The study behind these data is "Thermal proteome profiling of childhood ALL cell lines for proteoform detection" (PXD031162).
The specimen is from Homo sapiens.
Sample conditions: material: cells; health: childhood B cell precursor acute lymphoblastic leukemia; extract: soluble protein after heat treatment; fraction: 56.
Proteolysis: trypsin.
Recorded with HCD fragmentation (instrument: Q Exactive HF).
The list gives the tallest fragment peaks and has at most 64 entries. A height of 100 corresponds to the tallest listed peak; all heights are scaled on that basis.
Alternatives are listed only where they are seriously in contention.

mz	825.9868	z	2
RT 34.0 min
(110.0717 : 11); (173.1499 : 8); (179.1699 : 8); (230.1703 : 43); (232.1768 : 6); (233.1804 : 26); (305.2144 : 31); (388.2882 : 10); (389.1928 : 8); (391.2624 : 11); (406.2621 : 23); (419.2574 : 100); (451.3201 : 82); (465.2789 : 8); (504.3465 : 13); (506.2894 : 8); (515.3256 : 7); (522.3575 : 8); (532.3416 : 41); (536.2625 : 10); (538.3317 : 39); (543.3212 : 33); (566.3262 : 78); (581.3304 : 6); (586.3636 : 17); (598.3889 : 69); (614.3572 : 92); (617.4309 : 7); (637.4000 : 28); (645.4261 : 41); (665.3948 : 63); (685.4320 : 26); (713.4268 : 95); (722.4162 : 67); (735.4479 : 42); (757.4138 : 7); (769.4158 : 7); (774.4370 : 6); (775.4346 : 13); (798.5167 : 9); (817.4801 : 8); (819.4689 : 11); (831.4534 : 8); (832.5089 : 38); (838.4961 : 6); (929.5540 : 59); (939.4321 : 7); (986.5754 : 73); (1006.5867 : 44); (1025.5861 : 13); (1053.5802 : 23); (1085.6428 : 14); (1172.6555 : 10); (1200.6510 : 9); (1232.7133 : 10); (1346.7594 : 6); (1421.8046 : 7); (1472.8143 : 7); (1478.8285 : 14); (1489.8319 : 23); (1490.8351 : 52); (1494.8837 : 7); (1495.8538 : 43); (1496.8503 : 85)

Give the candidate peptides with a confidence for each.
[+304.2071]-NFVGPPHFK[+304.2071] - secure

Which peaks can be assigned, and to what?
immonium H = 110.07 | whole tag = 305.21 | int. GPPH = 389.19 | a1 = 391.26 | b1 = 419.26 | y1 = 451.32 | y5(2+) = 465.28 | a2 = 538.33 | y7(2+) = 543.32 | b2 = 566.33 | y2 = 598.39 | a3 = 637.40 | b3 = 665.39 | b4 = 722.42 | y3 = 735.45 | b5 = 819.47 | y5 = 929.55 | y6 = 986.58 | a7 = 1025.59 | b7 = 1053.58 | y7 = 1085.64 | a8 = 1172.66 | b8 = 1200.65 | y8 = 1232.71

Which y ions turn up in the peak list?
y1, y2, y3, y5, y6, y7 and y8.

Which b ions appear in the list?
b1, b2, b3, b4, b5, b7 and b8.